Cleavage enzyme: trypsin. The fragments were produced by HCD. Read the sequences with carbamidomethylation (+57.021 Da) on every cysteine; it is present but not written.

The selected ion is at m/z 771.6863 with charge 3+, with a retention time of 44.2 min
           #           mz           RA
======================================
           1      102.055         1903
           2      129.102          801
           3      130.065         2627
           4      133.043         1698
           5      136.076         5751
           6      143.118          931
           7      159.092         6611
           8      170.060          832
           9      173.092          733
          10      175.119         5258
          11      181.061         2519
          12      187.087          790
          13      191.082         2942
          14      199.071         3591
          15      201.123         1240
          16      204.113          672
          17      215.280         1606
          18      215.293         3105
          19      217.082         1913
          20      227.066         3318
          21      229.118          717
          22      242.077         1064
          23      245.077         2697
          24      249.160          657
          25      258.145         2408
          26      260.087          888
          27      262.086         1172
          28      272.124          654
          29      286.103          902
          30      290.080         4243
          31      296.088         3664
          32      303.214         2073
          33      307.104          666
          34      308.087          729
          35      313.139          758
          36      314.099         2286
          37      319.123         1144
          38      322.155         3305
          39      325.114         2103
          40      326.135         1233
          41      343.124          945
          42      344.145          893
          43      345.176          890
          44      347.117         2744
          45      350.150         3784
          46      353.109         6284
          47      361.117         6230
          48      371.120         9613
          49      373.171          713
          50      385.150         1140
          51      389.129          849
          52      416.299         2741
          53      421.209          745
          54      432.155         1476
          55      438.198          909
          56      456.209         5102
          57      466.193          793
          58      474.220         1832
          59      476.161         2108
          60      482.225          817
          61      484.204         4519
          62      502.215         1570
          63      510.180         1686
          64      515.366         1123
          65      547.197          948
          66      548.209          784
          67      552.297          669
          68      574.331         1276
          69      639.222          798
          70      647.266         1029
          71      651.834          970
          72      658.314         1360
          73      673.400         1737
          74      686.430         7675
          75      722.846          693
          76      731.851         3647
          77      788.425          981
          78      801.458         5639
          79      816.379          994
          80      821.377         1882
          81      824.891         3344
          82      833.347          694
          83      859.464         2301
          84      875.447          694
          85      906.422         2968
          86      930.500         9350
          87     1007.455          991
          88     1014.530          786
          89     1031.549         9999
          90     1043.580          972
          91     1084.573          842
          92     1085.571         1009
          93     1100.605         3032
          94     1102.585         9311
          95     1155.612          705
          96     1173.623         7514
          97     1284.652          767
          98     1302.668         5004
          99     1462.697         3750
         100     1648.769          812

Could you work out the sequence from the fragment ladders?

Neutral precursor mass: 2312.037 Da, from m/z 771.6863 at charge 3+.

With water plus a proton (19.018) as the starting point, the y ladder from the C-terminus reads:
y1 175.119: +156.101 = R
y2 303.214: +128.095 = K
y3 416.299: +113.085 = L/I
y4 515.366: +99.067 = V
y6 686.430: +171.064 = a gap, perhaps G + N
y7 801.458: +115.028 = D
y8 930.500: +129.042 = E
y9 1031.549: +101.049 = T
y10 1102.585: +71.036 = A
y11 1173.623: +71.038 = A
y12 1302.668: +129.045 = E
y13 1462.697: +160.029 = C(+57.02)
y14 1648.769: +186.072 = W
Subtract the last y ion from the whole peptide (MH+): 664.28 = an unread stretch

From the N-terminus, the b series, with one proton (1.007) as its origin:
b2 245.077: +244.070 = a gap, perhaps D + E, or M(+15.99) + P
b4 389.129: +144.052 = a gap, perhaps G + S
b5 502.215: +113.086 = L/I

Joining the ladders at b 502.215 and y 1648.769: 163.07 = Y

Reading, N- to C-terminus: <gap 244.070><gap 144.052>LYWCEAATED<gap 171.064>VLKR (unresolved stretches are given as masses). L stands for leucine or isoleucine, which have the same mass.

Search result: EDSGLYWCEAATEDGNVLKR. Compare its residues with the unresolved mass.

244.070 = ED (calculated 244.070)
144.052 = SG (calculated 144.053)
171.064 = GN (calculated 171.064)
Its calculated mass is 2312.038 Da, and the precursor gives 2312.037.

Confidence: almost certain, 99%
Peaks accounted for:
m/z 102.055: a1
m/z 133.043: imm C(cam)
m/z 136.076: imm Y
m/z 159.092: imm W
m/z 173.092: int. AT
m/z 175.119: y1
m/z 217.082: a2
m/z 227.066: b2-H2O
m/z 242.077: int. DSG-H2O
m/z 245.077: b2
m/z 258.145: int. SGL
m/z 260.087: int. DSG
m/z 262.086: int. CE-CO
m/z 272.124: int. EAA
m/z 290.080: int. CE
m/z 303.214: y2
m/z 314.099: b3-H2O
m/z 319.123: int. WC-CO
m/z 322.155: int. YW-CO
m/z 347.117: int. WC
m/z 350.150: int. YW
m/z 361.117: int. CEA
m/z 371.120: b4-H2O
m/z 373.171: int. DSGL
m/z 389.129: b4
m/z 416.299: y3
m/z 421.209: int. SGLY
m/z 432.155: int. CEAA
m/z 474.220: a5
m/z 476.161: int. WCE
m/z 484.204: b5-H2O
m/z 502.215: b5
m/z 510.180: int. YWC
m/z 515.366: y4
m/z 547.197: int. WCEA
m/z 639.222: int. YWCE
m/z 647.266: b6-H2O
m/z 651.834: y12++
m/z 686.430: y6
m/z 722.846: y13-H2O++
m/z 731.851: y13++
m/z 801.458: y7
m/z 816.379: y14-NH3++
m/z 824.891: y14++
m/z 833.347: b7-H2O
m/z 906.422: y15++
m/z 930.500: y8
m/z 1014.530: y9-NH3
m/z 1031.549: y9
m/z 1084.573: y10-H2O
m/z 1085.571: y10-H2O isotope
m/z 1102.585: y10
m/z 1155.612: y11-H2O
m/z 1173.623: y11
m/z 1284.652: y12-H2O
m/z 1302.668: y12
m/z 1462.697: y13
m/z 1648.769: y14